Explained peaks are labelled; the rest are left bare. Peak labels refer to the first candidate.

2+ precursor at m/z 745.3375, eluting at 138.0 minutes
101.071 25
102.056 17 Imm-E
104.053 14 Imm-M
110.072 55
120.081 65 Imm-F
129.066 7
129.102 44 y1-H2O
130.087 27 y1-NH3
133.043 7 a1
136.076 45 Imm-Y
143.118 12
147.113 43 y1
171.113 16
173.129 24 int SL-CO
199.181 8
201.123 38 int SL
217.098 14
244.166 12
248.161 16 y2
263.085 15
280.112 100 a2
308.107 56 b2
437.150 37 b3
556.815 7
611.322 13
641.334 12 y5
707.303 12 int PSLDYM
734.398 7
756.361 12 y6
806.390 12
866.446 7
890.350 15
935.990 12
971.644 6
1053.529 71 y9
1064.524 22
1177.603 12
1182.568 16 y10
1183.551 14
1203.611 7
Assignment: C(cam)FEPSLDYMVTK [99%]
Mods: carbamidomethylation on C1; Monoisotopic mass: 1488.6629 Da; Mass error: -1.6 ppm; Explained intensity: 69%; Taxon: Homo sapiens; Observed mass: 1488.660 Da; Order not fixed by the main ion series: C1-F2, P4-L6, Y8-V10

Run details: The sample was prepared from Homo sapiens. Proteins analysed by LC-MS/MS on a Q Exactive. Sample conditions: method: Q Exactive, LC-MS/MS. Fragmentation method: HCD.